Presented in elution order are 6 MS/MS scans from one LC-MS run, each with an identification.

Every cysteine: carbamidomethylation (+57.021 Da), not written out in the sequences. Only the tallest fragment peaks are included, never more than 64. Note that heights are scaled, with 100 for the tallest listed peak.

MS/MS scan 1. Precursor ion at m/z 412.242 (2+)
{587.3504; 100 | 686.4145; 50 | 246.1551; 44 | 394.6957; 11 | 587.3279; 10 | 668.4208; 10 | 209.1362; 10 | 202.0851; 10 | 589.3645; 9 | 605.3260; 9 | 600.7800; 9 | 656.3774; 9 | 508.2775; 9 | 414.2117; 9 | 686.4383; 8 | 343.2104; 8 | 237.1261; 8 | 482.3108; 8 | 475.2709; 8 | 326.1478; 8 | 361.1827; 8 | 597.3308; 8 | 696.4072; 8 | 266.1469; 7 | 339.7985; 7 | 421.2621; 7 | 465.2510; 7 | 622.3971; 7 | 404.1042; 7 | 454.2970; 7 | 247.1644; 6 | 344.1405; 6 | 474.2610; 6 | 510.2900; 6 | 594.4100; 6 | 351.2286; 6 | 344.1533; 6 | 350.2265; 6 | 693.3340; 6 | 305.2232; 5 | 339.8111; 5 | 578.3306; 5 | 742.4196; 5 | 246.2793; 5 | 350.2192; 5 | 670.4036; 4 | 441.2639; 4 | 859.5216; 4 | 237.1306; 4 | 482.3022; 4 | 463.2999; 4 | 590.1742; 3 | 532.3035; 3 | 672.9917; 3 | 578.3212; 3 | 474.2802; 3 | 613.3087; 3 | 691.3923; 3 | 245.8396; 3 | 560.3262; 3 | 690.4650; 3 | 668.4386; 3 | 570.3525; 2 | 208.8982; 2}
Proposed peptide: HVIIDAR
Certainty: 0.99
Annotation:
{587.3504; 100 y5 | 686.4145; 50 y6 | 246.1551; 44 y2 | 394.6957; 11 ? | 587.3279; 10 ? | 668.4208; 10 y6-H2O | 209.1362; 10 a2 | 202.0851; 10 ? | 589.3645; 9 ? | 605.3260; 9 ? | 600.7800; 9 ? | 656.3774; 9 ? | 508.2775; 9 ? | 414.2117; 9 ? | 686.4383; 8 ? | 343.2104; 8 ? | 237.1261; 8 ? | 482.3108; 8 ? | 475.2709; 8 ? | 326.1478; 8 ? | 361.1827; 8 y3 | 597.3308; 8 ? | 696.4072; 8 ? | 266.1469; 7 ? | 339.7985; 7 ? | 421.2621; 7 ? | 465.2510; 7 ? | 622.3971; 7 ? | 404.1042; 7 ? | 454.2970; 7 ? | 247.1644; 6 ? | 344.1405; 6 ? | 474.2610; 6 y4 | 510.2900; 6 ? | 594.4100; 6 ? | 351.2286; 6 ? | 344.1533; 6 y3-NH3 | 350.2265; 6 ? | 693.3340; 6 ? | 305.2232; 5 ? | 339.8111; 5 ? | 578.3306; 5 b5 | 742.4196; 5 ? | 246.2793; 5 ? | 350.2192; 5 b3 | 670.4036; 4 ? | 441.2639; 4 ? | 859.5216; 4 ? | 237.1306; 4 b2 | 482.3022; 4 ? | 463.2999; 4 b4 | 590.1742; 3 ? | 532.3035; 3 ? | 672.9917; 3 ? | 578.3212; 3 ? | 474.2802; 3 ? | 613.3087; 3 ? | 691.3923; 3 ? | 245.8396; 3 ? | 560.3262; 3 b5-H2O | 690.4650; 3 ? | 668.4386; 3 ? | 570.3525; 2 ? | 208.8982; 2 ?}

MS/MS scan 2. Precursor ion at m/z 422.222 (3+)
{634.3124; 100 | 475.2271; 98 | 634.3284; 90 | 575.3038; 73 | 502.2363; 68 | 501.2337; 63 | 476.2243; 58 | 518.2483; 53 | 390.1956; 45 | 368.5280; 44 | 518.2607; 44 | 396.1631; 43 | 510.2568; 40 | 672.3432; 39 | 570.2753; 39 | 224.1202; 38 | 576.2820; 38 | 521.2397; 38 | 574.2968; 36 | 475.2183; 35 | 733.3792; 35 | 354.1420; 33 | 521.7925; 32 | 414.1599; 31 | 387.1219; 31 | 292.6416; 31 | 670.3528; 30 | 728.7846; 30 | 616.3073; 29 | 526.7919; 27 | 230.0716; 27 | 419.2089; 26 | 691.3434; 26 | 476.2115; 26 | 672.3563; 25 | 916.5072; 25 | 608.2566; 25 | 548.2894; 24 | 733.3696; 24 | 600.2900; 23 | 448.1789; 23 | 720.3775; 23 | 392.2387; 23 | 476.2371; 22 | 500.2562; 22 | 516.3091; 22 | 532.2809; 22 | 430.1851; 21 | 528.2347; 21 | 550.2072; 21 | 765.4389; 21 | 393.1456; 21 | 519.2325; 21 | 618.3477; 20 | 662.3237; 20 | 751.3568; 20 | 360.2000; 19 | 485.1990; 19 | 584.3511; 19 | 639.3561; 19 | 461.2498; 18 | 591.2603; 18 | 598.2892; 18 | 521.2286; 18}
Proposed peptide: LKYDGGIQDQK
Certainty: 0.90
Annotation:
{634.3124; 100 b6 | 475.2271; 98 ? | 634.3284; 90 ? | 575.3038; 73 ? | 502.2363; 68 ? | 501.2337; 63 y4-NH3 | 476.2243; 58 ? | 518.2483; 53 ? | 390.1956; 45 y3 | 368.5280; 44 ? | 518.2607; 44 y4 | 396.1631; 43 ? | 510.2568; 40 ? | 672.3432; 39 ? | 570.2753; 39 ? | 224.1202; 38 ? | 576.2820; 38 y10++ | 521.2397; 38 ? | 574.2968; 36 ? | 475.2183; 35 ? | 733.3792; 35 ? | 354.1420; 33 ? | 521.7925; 32 ? | 414.1599; 31 ? | 387.1219; 31 ? | 292.6416; 31 ? | 670.3528; 30 y6-H2O | 728.7846; 30 ? | 616.3073; 29 b6-H2O | 526.7919; 27 ? | 230.0716; 27 ? | 419.2089; 26 ? | 691.3434; 26 ? | 476.2115; 26 ? | 672.3563; 25 ? | 916.5072; 25 ? | 608.2566; 25 ? | 548.2894; 24 ? | 733.3696; 24 ? | 600.2900; 23 ? | 448.1789; 23 ? | 720.3775; 23 ? | 392.2387; 23 ? | 476.2371; 22 ? | 500.2562; 22 y4-H2O | 516.3091; 22 ? | 532.2809; 22 ? | 430.1851; 21 ? | 528.2347; 21 ? | 550.2072; 21 ? | 765.4389; 21 ? | 393.1456; 21 ? | 519.2325; 21 ? | 618.3477; 20 ? | 662.3237; 20 ? | 751.3568; 20 ? | 360.2000; 19 ? | 485.1990; 19 ? | 584.3511; 19 ? | 639.3561; 19 ? | 461.2498; 18 ? | 591.2603; 18 ? | 598.2892; 18 ? | 521.2286; 18 ?}

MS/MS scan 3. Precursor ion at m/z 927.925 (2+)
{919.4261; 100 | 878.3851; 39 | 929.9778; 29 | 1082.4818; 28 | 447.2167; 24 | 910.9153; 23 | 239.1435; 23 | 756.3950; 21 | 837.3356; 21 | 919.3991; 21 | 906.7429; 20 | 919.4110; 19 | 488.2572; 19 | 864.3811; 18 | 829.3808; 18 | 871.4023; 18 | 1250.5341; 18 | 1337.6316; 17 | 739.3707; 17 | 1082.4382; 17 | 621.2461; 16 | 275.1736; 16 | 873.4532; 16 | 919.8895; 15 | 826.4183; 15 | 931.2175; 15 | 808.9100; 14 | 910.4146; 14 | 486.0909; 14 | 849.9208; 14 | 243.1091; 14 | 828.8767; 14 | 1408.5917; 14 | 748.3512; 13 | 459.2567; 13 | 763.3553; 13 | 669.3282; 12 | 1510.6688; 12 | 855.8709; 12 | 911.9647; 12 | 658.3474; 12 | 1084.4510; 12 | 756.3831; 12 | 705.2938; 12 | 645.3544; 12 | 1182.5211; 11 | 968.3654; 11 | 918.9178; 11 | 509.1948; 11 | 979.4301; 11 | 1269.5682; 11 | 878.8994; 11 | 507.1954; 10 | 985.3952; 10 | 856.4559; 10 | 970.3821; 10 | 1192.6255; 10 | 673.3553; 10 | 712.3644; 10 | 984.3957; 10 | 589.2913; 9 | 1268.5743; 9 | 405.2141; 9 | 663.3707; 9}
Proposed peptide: NQEFKTETDSLDGDQK
Certainty: 0.90
Annotation:
{919.4261; 100 ? | 878.3851; 39 ? | 929.9778; 29 ? | 1082.4818; 28 ? | 447.2167; 24 y4 | 910.9153; 23 ? | 239.1435; 23 ? | 756.3950; 21 ? | 837.3356; 21 ? | 919.3991; 21 ? | 906.7429; 20 ? | 919.4110; 19 parent-NH3++ | 488.2572; 19 ? | 864.3811; 18 ? | 829.3808; 18 ? | 871.4023; 18 ? | 1250.5341; 18 ? | 1337.6316; 17 ? | 739.3707; 17 ? | 1082.4382; 17 ? | 621.2461; 16 ? | 275.1736; 16 y2 | 873.4532; 16 ? | 919.8895; 15 ? | 826.4183; 15 ? | 931.2175; 15 ? | 808.9100; 14 ? | 910.4146; 14 ? | 486.0909; 14 ? | 849.9208; 14 ? | 243.1091; 14 b2 | 828.8767; 14 ? | 1408.5917; 14 ? | 748.3512; 13 b6 | 459.2567; 13 ? | 763.3553; 13 ? | 669.3282; 12 ? | 1510.6688; 12 ? | 855.8709; 12 ? | 911.9647; 12 ? | 658.3474; 12 ? | 1084.4510; 12 ? | 756.3831; 12 ? | 705.2938; 12 ? | 645.3544; 12 ? | 1182.5211; 11 ? | 968.3654; 11 ? | 918.9178; 11 parent-H2O++ | 509.1948; 11 ? | 979.4301; 11 ? | 1269.5682; 11 ? | 878.8994; 11 ? | 507.1954; 10 ? | 985.3952; 10 ? | 856.4559; 10 ? | 970.3821; 10 ? | 1192.6255; 10 ? | 673.3553; 10 ? | 712.3644; 10 ? | 984.3957; 10 ? | 589.2913; 9 ? | 1268.5743; 9 ? | 405.2141; 9 ? | 663.3707; 9 ?}

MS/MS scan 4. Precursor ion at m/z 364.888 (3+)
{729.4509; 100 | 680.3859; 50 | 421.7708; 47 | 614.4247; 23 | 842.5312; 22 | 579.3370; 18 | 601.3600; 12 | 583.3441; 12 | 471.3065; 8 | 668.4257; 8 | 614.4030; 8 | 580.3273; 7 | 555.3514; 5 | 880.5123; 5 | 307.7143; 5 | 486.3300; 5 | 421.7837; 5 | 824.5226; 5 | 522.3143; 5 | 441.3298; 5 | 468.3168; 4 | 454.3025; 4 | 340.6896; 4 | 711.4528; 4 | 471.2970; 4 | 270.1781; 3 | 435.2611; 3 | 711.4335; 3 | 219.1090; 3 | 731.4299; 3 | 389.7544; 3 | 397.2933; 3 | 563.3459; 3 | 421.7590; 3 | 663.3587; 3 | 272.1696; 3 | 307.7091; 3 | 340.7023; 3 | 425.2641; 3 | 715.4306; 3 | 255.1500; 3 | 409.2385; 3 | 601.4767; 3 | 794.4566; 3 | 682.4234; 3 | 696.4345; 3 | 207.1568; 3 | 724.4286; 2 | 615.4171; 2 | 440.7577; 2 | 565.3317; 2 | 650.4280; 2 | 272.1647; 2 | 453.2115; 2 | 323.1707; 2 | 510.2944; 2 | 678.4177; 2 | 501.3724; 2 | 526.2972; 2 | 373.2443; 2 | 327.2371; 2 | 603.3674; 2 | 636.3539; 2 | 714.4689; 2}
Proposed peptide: IVSITGLHPR
Certainty: 0.99
Annotation:
{729.4509; 100 ? | 680.3859; 50 y6 | 421.7708; 47 ? | 614.4247; 23 ? | 842.5312; 22 ? | 579.3370; 18 y5 | 601.3600; 12 ? | 583.3441; 12 ? | 471.3065; 8 ? | 668.4257; 8 ? | 614.4030; 8 ? | 580.3273; 7 ? | 555.3514; 5 ? | 880.5123; 5 y8 | 307.7143; 5 ? | 486.3300; 5 ? | 421.7837; 5 ? | 824.5226; 5 ? | 522.3143; 5 y4 | 441.3298; 5 ? | 468.3168; 4 ? | 454.3025; 4 ? | 340.6896; 4 y6++ | 711.4528; 4 ? | 471.2970; 4 ? | 270.1781; 3 ? | 435.2611; 3 ? | 711.4335; 3 ? | 219.1090; 3 ? | 731.4299; 3 ? | 389.7544; 3 ? | 397.2933; 3 ? | 563.3459; 3 ? | 421.7590; 3 ? | 663.3587; 3 y6-NH3 | 272.1696; 3 y2 | 307.7091; 3 ? | 340.7023; 3 ? | 425.2641; 3 ? | 715.4306; 3 ? | 255.1500; 3 y2-NH3 | 409.2385; 3 y3 | 601.4767; 3 ? | 794.4566; 3 ? | 682.4234; 3 ? | 696.4345; 3 ? | 207.1568; 3 ? | 724.4286; 2 ? | 615.4171; 2 ? | 440.7577; 2 y8++ | 565.3317; 2 ? | 650.4280; 2 ? | 272.1647; 2 ? | 453.2115; 2 ? | 323.1707; 2 ? | 510.2944; 2 ? | 678.4177; 2 ? | 501.3724; 2 ? | 526.2972; 2 ? | 373.2443; 2 ? | 327.2371; 2 ? | 603.3674; 2 ? | 636.3539; 2 ? | 714.4689; 2 ?}

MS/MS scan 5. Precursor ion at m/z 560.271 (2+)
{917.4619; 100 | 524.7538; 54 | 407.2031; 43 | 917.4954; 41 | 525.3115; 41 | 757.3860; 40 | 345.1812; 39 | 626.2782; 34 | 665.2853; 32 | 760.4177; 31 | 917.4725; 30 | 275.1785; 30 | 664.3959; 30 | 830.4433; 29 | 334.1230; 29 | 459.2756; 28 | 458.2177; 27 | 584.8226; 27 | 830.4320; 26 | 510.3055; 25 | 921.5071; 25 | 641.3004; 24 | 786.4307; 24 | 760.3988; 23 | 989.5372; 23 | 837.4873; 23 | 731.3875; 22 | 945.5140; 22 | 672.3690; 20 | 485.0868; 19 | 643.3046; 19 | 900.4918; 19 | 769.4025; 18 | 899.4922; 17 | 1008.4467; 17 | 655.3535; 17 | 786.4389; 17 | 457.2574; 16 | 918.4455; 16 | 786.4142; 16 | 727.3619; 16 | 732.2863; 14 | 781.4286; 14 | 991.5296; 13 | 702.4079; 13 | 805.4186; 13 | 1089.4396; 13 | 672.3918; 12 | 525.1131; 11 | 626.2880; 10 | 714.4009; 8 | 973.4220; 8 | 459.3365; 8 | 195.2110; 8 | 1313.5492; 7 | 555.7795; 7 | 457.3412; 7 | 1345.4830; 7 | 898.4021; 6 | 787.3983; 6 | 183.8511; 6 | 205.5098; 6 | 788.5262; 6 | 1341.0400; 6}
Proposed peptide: AMMNFHIQK
Certainty: 0.99
Annotation:
{917.4619; 100 y7 | 524.7538; 54 y8++ | 407.2031; 43 ? | 917.4954; 41 ? | 525.3115; 41 y4 | 757.3860; 40 ? | 345.1812; 39 ? | 626.2782; 34 ? | 665.2853; 32 ? | 760.4177; 31 ? | 917.4725; 30 ? | 275.1785; 30 ? | 664.3959; 30 ? | 830.4433; 29 ? | 334.1230; 29 b3 | 459.2756; 28 ? | 458.2177; 27 ? | 584.8226; 27 ? | 830.4320; 26 ? | 510.3055; 25 ? | 921.5071; 25 ? | 641.3004; 24 ? | 786.4307; 24 y6 | 760.3988; 23 ? | 989.5372; 23 ? | 837.4873; 23 ? | 731.3875; 22 ? | 945.5140; 22 ? | 672.3690; 20 ? | 485.0868; 19 ? | 643.3046; 19 ? | 900.4918; 19 ? | 769.4025; 18 y6-NH3 | 899.4922; 17 ? | 1008.4467; 17 ? | 655.3535; 17 y5-NH3 | 786.4389; 17 ? | 457.2574; 16 ? | 918.4455; 16 ? | 786.4142; 16 ? | 727.3619; 16 ? | 732.2863; 14 b6 | 781.4286; 14 ? | 991.5296; 13 ? | 702.4079; 13 ? | 805.4186; 13 ? | 1089.4396; 13 ? | 672.3918; 12 y5 | 525.1131; 11 ? | 626.2880; 10 ? | 714.4009; 8 ? | 973.4220; 8 b8 | 459.3365; 8 ? | 195.2110; 8 ? | 1313.5492; 7 ? | 555.7795; 7 ? | 457.3412; 7 ? | 1345.4830; 7 ? | 898.4021; 6 ? | 787.3983; 6 ? | 183.8511; 6 ? | 205.5098; 6 ? | 788.5262; 6 ? | 1341.0400; 6 ?}

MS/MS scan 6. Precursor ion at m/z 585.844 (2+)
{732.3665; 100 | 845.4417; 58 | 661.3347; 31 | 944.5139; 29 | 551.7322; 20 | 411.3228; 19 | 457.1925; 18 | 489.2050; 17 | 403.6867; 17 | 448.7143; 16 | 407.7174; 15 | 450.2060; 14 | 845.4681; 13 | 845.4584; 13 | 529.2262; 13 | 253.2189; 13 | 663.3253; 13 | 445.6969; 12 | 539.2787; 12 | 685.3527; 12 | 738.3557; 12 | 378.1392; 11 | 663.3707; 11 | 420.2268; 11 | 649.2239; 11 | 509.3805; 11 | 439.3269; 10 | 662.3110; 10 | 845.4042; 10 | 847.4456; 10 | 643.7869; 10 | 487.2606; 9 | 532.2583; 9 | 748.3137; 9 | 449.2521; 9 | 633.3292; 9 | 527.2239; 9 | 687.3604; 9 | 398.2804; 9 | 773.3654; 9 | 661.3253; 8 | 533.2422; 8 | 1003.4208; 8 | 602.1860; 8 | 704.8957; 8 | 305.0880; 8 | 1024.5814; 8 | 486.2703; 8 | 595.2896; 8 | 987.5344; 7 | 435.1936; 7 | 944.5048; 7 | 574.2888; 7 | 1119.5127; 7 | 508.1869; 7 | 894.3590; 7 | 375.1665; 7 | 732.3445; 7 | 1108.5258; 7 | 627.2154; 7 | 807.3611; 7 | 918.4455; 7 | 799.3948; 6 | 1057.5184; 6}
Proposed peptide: ILVIASSTGGPR
Certainty: 0.99
Annotation:
{732.3665; 100 y8 | 845.4417; 58 y9 | 661.3347; 31 ? | 944.5139; 29 y10 | 551.7322; 20 ? | 411.3228; 19 ? | 457.1925; 18 ? | 489.2050; 17 ? | 403.6867; 17 ? | 448.7143; 16 ? | 407.7174; 15 ? | 450.2060; 14 ? | 845.4681; 13 ? | 845.4584; 13 ? | 529.2262; 13 ? | 253.2189; 13 ? | 663.3253; 13 ? | 445.6969; 12 ? | 539.2787; 12 ? | 685.3527; 12 ? | 738.3557; 12 ? | 378.1392; 11 ? | 663.3707; 11 ? | 420.2268; 11 ? | 649.2239; 11 ? | 509.3805; 11 ? | 439.3269; 10 b4 | 662.3110; 10 ? | 845.4042; 10 ? | 847.4456; 10 ? | 643.7869; 10 ? | 487.2606; 9 y5 | 532.2583; 9 ? | 748.3137; 9 ? | 449.2521; 9 ? | 633.3292; 9 ? | 527.2239; 9 ? | 687.3604; 9 ? | 398.2804; 9 ? | 773.3654; 9 ? | 661.3253; 8 y7 | 533.2422; 8 ? | 1003.4208; 8 ? | 602.1860; 8 ? | 704.8957; 8 ? | 305.0880; 8 ? | 1024.5814; 8 ? | 486.2703; 8 ? | 595.2896; 8 ? | 987.5344; 7 ? | 435.1936; 7 ? | 944.5048; 7 ? | 574.2888; 7 y6 | 1119.5127; 7 ? | 508.1869; 7 ? | 894.3590; 7 ? | 375.1665; 7 ? | 732.3445; 7 ? | 1108.5258; 7 ? | 627.2154; 7 ? | 807.3611; 7 ? | 918.4455; 7 ? | 799.3948; 6 ? | 1057.5184; 6 ?}

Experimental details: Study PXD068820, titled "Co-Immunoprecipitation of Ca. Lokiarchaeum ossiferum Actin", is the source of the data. Taxon: Candidatus Lokiarchaeum ossiferum. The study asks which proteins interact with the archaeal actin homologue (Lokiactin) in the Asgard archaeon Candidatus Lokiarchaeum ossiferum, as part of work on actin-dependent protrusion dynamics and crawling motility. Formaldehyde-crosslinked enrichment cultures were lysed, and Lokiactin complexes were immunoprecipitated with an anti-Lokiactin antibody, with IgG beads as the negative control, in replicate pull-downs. Sample details: material: formaldehyde-crosslinked cell lysate; treatment: anti-Lokiactin antibody pull-down; extract: immunoprecipitation, on-bead digest. Cleavage enzyme: trypsin. Source instrument: timsTOF HT.